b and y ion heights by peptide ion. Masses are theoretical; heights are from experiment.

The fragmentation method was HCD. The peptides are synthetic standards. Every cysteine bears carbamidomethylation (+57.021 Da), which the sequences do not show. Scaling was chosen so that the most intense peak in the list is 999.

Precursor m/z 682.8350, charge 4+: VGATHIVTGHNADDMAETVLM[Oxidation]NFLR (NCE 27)
175.119;150 "y1+"|288.203;90 "y2+"|348.679;60 "y5++"|405.221;340 "y6++"|435.271;90 "y3+"
454.755;50 "y7++"|466.241;30 "b5+"|505.279;60 "y8++"|530.916;40 "b16+++"|544.286;40 "b11++"
549.314;320 "y4+"|579.325;40 "b6+"|579.804;50 "b12++"|605.318;50 "y10++"|607.613;100 "b18+++"
637.318;80 "b13++"|694.831;460 "b14++"|696.350;669 "y5+"|727.342;30 "b21+++"|760.352;509 "b15++"
795.870;769 "b16++"|809.434;999 "y6+"|814.379;70 "b23+++"|834.402;40 "y22+++"|860.391;639 "b17++"
908.502;170 "y7+"|910.915;440 "b18++"|946.935;30 "y16++"|960.449;70 "b19++"|1009.550;130 "y8+"
1138.593;60 "y9+"

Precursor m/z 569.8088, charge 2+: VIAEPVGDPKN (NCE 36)
133.061;20 "y1+"|213.160;460 "b2+"|261.156;80 "y2+"|284.197;210 "b3+"|358.208;999 "y3+"
363.693;50 "y7++"|413.239;20 "b4+"|473.235;20 "y4+"|530.257;100 "y5+"|629.325;40 "y6+"
726.378;400 "y7+"|855.421;30 "y8+"|926.458;160 "y9+"|1039.542;20 "y10+"

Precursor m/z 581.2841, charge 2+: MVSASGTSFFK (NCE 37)
147.113;200 "y1+"|231.116;450 "b2+"|294.181;400 "y2+"|318.148;160 "b3+"|441.250;290 "y3+"
528.282;290 "y4+"|533.239;40 "b6+"|629.329;130 "y5+"|686.351;260 "y6+"|773.383;470 "y7+"
844.420;220 "y8+"|931.452;999 "y9+"|1030.520;100 "y10+"

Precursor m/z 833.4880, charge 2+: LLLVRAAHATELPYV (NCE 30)
227.175;50 "b2+"|281.150;200 "y2+"|378.202;999 "y3+"|437.785;90 "b8++"|473.303;120 "b9++"
491.286;110 "y4+"|523.827;180 "b10++"|588.348;859 "b11++"|644.890;509 "b12++"|693.417;150 "b13++"
737.503;90 "b7+"|774.948;90 "b14++"|874.562;150 "b8+"|945.599;100 "b9+"|1046.647;30 "b10+"
1175.690;430 "b11+"|1288.774;849 "b12+"

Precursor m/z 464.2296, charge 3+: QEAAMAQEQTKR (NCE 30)
175.119;250 "y1+"|258.108;90 "b2+"|266.664;20 "y4++"|303.214;60 "y2+"|329.146;50 "b3+"
331.185;40 "y5++"|395.214;240 "y6++"|404.262;220 "y3+"|430.733;999 "y7++"|496.253;879 "y8++"
531.772;500 "y9++"|532.320;210 "y4+"|567.290;539 "y10++"|631.812;40 "y11++"|661.363;579 "y5+"
789.421;310 "y6+"|860.458;280 "y7+"|991.499;50 "y8+"

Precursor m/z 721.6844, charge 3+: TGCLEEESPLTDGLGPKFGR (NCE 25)
159.076;59 "b2+"|175.119;12 "y1+"|232.140;24 "y2+"|319.107;376 "b3+"|331.193;24 "y6++"
416.245;59 "y8++"|432.191;129 "b4+"|473.759;24 "y9++"|524.283;35 "y10++"|561.234;165 "b5+"
580.825;12 "y11++"|604.357;24 "y5+"|629.351;353 "y12++"|661.378;59 "y6+"|672.867;505 "y13++"
690.276;71 "b6+"|737.388;494 "y14++"|801.910;787 "y15++"|819.319;71 "b7+"|831.484;71 "y8+"
866.431;999 "y16++"|906.351;35 "b8+"|922.973;588 "y17++"|946.510;35 "y9+"|1002.988;59 "y18++"
1031.499;35 "y19++"|1047.558;24 "y10+"|1257.695;24 "y12+"

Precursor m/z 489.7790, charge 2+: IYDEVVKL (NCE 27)
132.102;70 "y1+"|260.197;250 "y2+"|277.155;230 "b2+"|359.265;100 "y3+"|392.182;60 "b3+"
433.237;40 "y7++"|458.334;60 "y4+"|521.224;40 "b4+"|587.376;120 "y5+"|620.293;60 "b5+"
702.403;999 "y6+"|719.361;40 "b6+"|847.456;40 "b7+"|865.467;739 "y7+"

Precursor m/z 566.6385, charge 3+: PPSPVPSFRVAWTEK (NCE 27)
147.113;190 "y1+"|195.113;90 "b2+"|276.155;50 "y2+"|282.145;120 "b3+"|377.203;40 "y3+"
478.266;60 "b5+"|483.264;20 "b9++"|563.282;30 "y4+"|568.317;40 "b11++"|610.825;420 "y10++"
634.320;10 "y5+"|660.359;80 "y11++"|661.356;80 "b12++"|662.351;20 "b7+"|708.885;809 "y12++"
711.880;110 "b13++"|733.388;20 "y6+"|752.401;559 "y13++"|776.401;400 "b14++"|800.928;999 "y14++"
1220.642;130 "y10+"

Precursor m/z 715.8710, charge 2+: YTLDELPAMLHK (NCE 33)
147.113;60 "y1+"|265.118;350 "b2+"|284.172;350 "y2+"|348.697;20 "y6++"|378.202;20 "b3+"
397.256;130 "y3+"|493.229;80 "b4+"|527.273;20 "y9++"|528.296;90 "y4+"|583.816;40 "y10++"
599.333;50 "y5+"|622.272;50 "b5+"|634.339;20 "y11++"|696.386;999 "y6+"|809.470;230 "y7+"
938.513;160 "y8+"|1053.540;360 "y9+"|1166.624;270 "y10+"|1267.672;50 "y11+"

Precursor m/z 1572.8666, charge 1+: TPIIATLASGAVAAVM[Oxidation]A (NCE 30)
237.090;260 "y2+"|312.192;450 "b3+"|425.276;340 "b4+"|478.233;200 "y5+"|496.313;859 "b5+"
597.361;599 "b6+"|710.445;629 "b7+"|781.482;699 "b8+"|868.514;320 "b9+"|925.535;250 "b10+"
996.572;999 "b11+"|1095.641;490 "b12+"|1166.678;270 "b13+"|1237.715;240 "b14+"

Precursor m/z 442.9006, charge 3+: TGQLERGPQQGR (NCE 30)
159.076;140 "b2+"|175.119;30 "y1+"|232.140;30 "y2+"|287.135;60 "b3+"|360.199;50 "y3+"
399.720;120 "y7++"|400.219;50 "b4+"|464.241;340 "y8++"|488.258;20 "y4+"|520.783;999 "y9++"
576.791;130 "b11++"|584.813;490 "y10++"|585.310;320 "y5+"|613.323;669 "y11++"|642.332;80 "y6+"

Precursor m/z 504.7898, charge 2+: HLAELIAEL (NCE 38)
132.102;440 "y1+"|251.150;559 "b2+"|322.187;150 "b3+"|451.230;569 "b4+"|564.314;999 "b5+"
677.398;300 "b6+"|748.435;110 "b7+"

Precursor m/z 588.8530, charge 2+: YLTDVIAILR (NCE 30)
175.119;50 "y1+"|277.155;380 "b2+"|288.203;50 "y2+"|378.202;50 "b3+"|401.287;60 "y3+"
472.324;250 "y4+"|493.229;50 "b4+"|585.408;400 "y5+"|592.298;40 "b5+"|684.477;180 "y6+"
799.504;240 "y7+"|900.551;999 "y8+"|1013.635;80 "y9+"